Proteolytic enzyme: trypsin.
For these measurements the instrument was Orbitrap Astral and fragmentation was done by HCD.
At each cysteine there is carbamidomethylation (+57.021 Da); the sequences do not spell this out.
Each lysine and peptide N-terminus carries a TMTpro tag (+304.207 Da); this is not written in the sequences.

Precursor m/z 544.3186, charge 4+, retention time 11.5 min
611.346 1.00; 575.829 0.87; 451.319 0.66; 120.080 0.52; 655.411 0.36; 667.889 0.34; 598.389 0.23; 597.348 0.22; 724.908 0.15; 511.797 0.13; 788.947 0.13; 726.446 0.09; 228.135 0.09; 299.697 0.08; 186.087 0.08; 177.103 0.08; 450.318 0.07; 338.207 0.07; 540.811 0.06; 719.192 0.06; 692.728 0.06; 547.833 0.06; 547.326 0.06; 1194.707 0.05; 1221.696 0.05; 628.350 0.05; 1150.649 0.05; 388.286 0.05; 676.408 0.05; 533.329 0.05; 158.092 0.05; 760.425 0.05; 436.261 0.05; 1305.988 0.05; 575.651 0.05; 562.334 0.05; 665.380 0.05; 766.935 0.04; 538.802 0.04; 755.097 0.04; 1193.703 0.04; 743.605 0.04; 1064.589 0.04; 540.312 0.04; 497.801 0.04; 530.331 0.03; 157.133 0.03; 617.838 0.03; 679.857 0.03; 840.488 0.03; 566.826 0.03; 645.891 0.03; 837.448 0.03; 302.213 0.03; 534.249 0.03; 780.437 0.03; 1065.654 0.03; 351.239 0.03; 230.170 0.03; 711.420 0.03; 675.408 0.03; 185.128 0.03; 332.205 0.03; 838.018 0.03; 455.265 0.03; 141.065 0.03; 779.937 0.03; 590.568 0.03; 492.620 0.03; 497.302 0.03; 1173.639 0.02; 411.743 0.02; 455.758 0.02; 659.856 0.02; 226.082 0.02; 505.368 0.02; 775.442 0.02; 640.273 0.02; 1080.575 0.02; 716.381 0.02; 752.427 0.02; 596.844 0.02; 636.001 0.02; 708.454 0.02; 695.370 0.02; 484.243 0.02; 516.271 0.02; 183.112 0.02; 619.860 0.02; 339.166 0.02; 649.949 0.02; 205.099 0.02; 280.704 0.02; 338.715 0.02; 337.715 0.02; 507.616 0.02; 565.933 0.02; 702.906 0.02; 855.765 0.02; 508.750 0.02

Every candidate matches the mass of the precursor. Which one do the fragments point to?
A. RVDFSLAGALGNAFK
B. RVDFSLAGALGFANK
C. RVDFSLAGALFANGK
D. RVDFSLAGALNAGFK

Answer D: RVDFSLAGALNAGFK.

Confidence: 99%
Ion assignments: 611.346 is b9²⁺; 575.829 is b8²⁺; 451.319 is y1; 120.080 is imm F; 655.411 is y3; 667.889 is b10²⁺; 598.389 is y2; 724.908 is b11²⁺; 511.797 is b6²⁺; 788.947 is b13²⁺; 726.446 is y4; 228.135 is int LN; 299.697 is y2²⁺; 186.087 is int NA; 338.207 is b3²⁺; 547.833 is b7²⁺ isotope; 547.326 is b7²⁺; 1221.696 is b9; 1150.649 is b8; 158.092 is int NA-CO; 760.425 is b12²⁺; 538.802 is b7-NH3²⁺; 1064.589 is y8-NH3; 157.133 is int LA-CO; 840.488 is y5; 566.826 is b8-H2O²⁺; 780.437 is b13-NH3²⁺; 675.408 is b3; 185.128 is int LA; 455.265 is b5²⁺; 779.937 is b13-H2O²⁺; 411.743 is b4²⁺